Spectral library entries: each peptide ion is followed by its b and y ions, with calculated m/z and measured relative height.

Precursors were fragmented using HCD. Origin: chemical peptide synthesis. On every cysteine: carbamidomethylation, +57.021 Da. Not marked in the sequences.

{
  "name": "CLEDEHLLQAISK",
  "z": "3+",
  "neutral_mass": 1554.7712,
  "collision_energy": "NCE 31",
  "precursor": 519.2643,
  "mz": [147.113, 174.118, 234.145, 274.122, 347.229, 392.650, 403.165, 418.266, 449.192, 505.734, 518.192, 546.325, 577.314, 605.282, 641.836, 647.234, 659.409, 698.378, 772.493, 784.293, 909.552, 1010.461, 1138.520],
  "intensity": [99.2, 6.7, 100.0, 42.5, 13.1, 25.0, 5.0, 39.1, 15.6, 13.4, 5.3, 18.9, 35.4, 12.1, 97.3, 5.7, 51.1, 42.8, 35.8, 14.7, 14.4, 11.0, 3.0],
  "assignment": ["y1", "y3 2+", "y2", "b2", "y3", "b6 2+", "b3", "y4", "b7 2+", "b8 2+", "b4", "y5", "y10 2+", "b10 2+", "y11 2+", "b5", "y6", "y12 2+", "y7", "b6", "y8", "b8", "b9"]
}

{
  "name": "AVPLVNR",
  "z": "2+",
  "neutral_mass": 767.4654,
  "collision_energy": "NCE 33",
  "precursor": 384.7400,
  "mz": [171.113, 175.119, 289.162, 299.687, 388.230, 501.314, 598.367],
  "intensity": [9.0, 31.4, 9.5, 31.8, 87.0, 100.0, 71.2],
  "assignment": ["b2", "y1", "y2", "y5 2+", "y3", "y4", "y5"]
}

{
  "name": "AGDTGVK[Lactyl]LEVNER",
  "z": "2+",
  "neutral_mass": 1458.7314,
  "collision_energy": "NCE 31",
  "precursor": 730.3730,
  "mz": [129.066, 175.119, 244.093, 304.162, 345.140, 380.203, 402.162, 418.204, 480.261, 501.230, 517.273, 558.306, 646.315, 666.344, 701.346, 759.400, 814.430, 943.473, 959.516, 1058.584, 1115.605, 1216.653],
  "intensity": [22.9, 80.4, 34.3, 22.3, 24.5, 4.3, 32.6, 19.1, 36.4, 16.3, 40.4, 1.7, 50.6, 16.2, 10.7, 71.0, 2.2, 7.2, 100.0, 14.2, 57.5, 10.5],
  "assignment": ["b2", "y1", "b3", "y2", "b4", "y6 2+", "b5", "y3", "y7 2+", "b6", "y4", "y9 2+", "y5", "y11 2+", "b7", "y6", "b8", "b9", "y7", "y8", "y9", "y10"]
}

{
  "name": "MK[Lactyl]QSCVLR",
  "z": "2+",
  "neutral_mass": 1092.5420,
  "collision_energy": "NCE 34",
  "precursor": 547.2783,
  "mz": [175.119, 288.203, 332.164, 387.271, 460.222],
  "intensity": [100.0, 22.7, 62.9, 13.6, 15.2],
  "assignment": ["y1", "y2", "b2", "y3", "b3"]
}

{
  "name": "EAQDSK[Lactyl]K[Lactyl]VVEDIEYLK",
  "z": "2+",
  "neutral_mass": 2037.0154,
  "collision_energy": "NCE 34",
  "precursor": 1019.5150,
  "mz": [147.113, 201.087, 260.197, 329.146, 423.260, 444.173, 531.205, 552.303, 665.387, 731.321, 780.414, 909.456, 931.437, 1008.525, 1030.505, 1107.593, 1307.709, 1507.825, 1594.857, 1709.884],
  "intensity": [60.5, 11.9, 31.2, 17.6, 70.0, 12.1, 8.5, 54.2, 50.0, 9.1, 45.1, 57.7, 7.1, 100.0, 10.6, 97.9, 72.2, 23.2, 12.3, 9.6],
  "assignment": ["y1", "b2", "y2", "b3", "y3", "b4", "b5", "y4", "y5", "b6", "y6", "y7", "b7", "y8", "b8", "y9", "y10", "y11", "y12", "y13"]
}